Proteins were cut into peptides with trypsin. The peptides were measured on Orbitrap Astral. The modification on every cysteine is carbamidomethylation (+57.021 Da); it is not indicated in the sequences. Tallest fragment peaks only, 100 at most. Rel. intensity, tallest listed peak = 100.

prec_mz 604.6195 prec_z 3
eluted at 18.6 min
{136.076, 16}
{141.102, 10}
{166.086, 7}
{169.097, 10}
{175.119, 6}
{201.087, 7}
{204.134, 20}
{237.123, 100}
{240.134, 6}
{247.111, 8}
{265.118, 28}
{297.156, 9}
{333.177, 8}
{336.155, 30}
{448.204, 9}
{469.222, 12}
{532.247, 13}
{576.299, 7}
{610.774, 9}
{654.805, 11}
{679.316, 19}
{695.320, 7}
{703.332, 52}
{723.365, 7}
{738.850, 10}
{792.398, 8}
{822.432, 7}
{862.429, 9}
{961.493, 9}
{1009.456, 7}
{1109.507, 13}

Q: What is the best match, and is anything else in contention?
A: TYAAPAQGDDVFKDEGK [near certain]

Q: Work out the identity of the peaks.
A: 237.123 = a2+ | 336.155 = b3+ | 265.118 = b2+ | 204.134 = y2+ | 136.076 = Imm-Y | 1109.507 = y10+ | 654.805 = y12++ | 141.102 = int AP-CO | 169.097 = int AP | 738.850 = y14++ | 448.204 = y4+ | 297.156 = int PAQ | 610.774 = y11-NH3++ | 247.111 = b2-H2O+ | 333.177 = y3+ | 822.432 = y7+ | 576.299 = y5+ | 723.365 = y6+ | 240.134 = int AAP